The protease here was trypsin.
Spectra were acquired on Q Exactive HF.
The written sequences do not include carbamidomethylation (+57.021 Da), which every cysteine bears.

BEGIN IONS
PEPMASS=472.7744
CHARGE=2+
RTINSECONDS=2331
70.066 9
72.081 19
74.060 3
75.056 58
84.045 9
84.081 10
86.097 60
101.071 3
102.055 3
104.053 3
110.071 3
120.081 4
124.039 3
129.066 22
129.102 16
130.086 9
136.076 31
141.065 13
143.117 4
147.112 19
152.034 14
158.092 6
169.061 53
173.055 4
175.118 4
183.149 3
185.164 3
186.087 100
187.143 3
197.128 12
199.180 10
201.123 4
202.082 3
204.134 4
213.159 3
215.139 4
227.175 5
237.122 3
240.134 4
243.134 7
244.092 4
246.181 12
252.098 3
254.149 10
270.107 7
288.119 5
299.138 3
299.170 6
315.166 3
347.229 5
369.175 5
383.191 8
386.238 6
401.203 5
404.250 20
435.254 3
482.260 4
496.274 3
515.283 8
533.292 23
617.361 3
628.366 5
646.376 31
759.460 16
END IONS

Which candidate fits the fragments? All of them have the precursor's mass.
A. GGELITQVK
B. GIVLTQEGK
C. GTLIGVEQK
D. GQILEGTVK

The answer is GQILEGTVK, option D. Totals of matched b and y ions: 3 for A, 2 for B, 1 for C and 9 for D.

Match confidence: 99%
Fragment assignments: 186.087 [b2+]; 86.097 [imm(L/I)]; 169.061 [b2-NH3+]; 646.376 [y6+]; 533.292 [y5+]; 404.250 [y4+]; 72.081 [imm(V)]; 147.112 [y1+]; 759.460 [y7+]; 129.102 [y1-H2O+]; 246.181 [y2+]; 84.081 [imm(K-NH3)]; 199.180 [internal IL-CO]; 130.086 [y1-NH3+]; 84.045 [imm(E-H2O)]; 515.283 [y5-H2O+]; 270.107 [internal EGT-H2O]; 243.134 [internal LE]; 158.092 [a2+]; 386.238 [y4-H2O+]; 299.170 [b3+]; 288.119 [internal EGT]; 227.175 [internal IL]; 401.203 [internal LEGT]; 628.366 [y6-H2O+]; 347.229 [y3+]; 201.123 [internal TV]; 215.139 [internal LE-CO]; 102.055 [imm(E)]; 101.071 [imm(Q)]; 435.254 [y8-H2O++]; 74.060 [imm(T)]